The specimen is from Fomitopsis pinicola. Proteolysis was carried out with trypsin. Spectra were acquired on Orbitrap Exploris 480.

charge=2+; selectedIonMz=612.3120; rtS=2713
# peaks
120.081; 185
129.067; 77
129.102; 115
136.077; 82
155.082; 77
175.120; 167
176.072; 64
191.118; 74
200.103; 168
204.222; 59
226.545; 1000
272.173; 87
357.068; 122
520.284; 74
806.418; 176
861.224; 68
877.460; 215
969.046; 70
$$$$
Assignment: GAAFASQAFTPR
Match probability: 0.99
Modified residues: none; Monoisotopic mass: 1222.6095 Da; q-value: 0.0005; Protein: Beta-glucuronidase C-terminal domain-containing protein (FOMPIDRAFT_115130, S8FN45); Location: 232-243; Observed mass: 1222.609 Da; Peptide ends: one end was not made by the enzyme; Order not shown by the fragments: G1-A2, S6-A8, F9-T10
Peaks accounted for: 120.08 immonium F; 129.07 b2; 175.12 y1; 200.10 b3; 272.17 y2; 520.28 y4; 806.42 y7; 877.46 y8